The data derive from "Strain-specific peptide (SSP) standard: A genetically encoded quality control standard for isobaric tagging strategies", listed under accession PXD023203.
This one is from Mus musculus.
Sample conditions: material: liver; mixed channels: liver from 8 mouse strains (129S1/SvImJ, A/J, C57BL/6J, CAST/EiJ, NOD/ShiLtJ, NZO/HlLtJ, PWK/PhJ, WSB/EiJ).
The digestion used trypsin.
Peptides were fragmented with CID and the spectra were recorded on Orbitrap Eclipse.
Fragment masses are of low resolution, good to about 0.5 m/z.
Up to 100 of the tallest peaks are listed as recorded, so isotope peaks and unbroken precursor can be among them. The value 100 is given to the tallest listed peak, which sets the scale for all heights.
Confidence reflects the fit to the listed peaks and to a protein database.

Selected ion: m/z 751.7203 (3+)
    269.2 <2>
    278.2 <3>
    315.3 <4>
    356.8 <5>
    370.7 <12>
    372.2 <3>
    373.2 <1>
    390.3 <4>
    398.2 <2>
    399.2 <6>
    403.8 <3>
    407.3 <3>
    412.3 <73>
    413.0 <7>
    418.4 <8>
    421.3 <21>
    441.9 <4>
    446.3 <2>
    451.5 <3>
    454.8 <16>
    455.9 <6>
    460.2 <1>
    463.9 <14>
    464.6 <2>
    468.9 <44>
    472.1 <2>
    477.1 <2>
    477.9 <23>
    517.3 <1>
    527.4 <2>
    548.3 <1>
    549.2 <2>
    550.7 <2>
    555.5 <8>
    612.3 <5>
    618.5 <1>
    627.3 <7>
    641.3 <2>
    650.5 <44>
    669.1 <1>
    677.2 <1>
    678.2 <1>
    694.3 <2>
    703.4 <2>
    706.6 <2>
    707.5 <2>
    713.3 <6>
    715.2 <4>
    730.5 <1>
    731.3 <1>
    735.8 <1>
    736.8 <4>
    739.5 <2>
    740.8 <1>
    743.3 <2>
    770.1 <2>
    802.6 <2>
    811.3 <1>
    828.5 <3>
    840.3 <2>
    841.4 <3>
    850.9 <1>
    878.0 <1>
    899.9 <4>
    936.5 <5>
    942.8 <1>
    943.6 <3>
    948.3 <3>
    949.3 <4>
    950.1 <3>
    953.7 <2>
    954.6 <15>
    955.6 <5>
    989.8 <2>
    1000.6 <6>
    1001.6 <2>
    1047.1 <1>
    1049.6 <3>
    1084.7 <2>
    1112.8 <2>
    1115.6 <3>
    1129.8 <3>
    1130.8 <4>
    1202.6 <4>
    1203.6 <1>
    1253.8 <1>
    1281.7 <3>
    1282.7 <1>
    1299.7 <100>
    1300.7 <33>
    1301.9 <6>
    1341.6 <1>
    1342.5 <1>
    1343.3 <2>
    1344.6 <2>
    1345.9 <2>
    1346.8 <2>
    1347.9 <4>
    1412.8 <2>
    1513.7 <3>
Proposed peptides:
#1 [TMTpro]-IHGQTIPSDGDIFT[Formyl]YTR | 0.60
#2 [TMTpro]-IHGQTIPSDGDIFTYT[Formyl]R | 0.30
These differ only in where the modification sits.
Protein match: Aldehyde dehydrogenase 1A1 (Aldh1a1, P24549)
Protein positions: 140-156
Organism: Mus musculus
Labelled peaks (top candidate):
mz,ion
278.2,b2²⁺
370.7,b4²⁺
390.3,a1
412.3,b5-H2O²⁺
418.4,b1
421.3,b5²⁺ or y3-H2O
468.9,b6-H2O²⁺
477.9,b6²⁺
555.5,b2
650.5,y11²⁺
770.1,b12²⁺
828.5,y6
936.5,b6-H2O
943.6,y7
954.6,b6
955.6,b6 iso1
1000.6,y8
1001.6,y8 iso1
1115.6,y9
1202.6,y10
1203.6,y10 iso1
1253.8,b9
1299.7,y11
1300.7,y11 iso1
1412.8,y12
1513.7,y13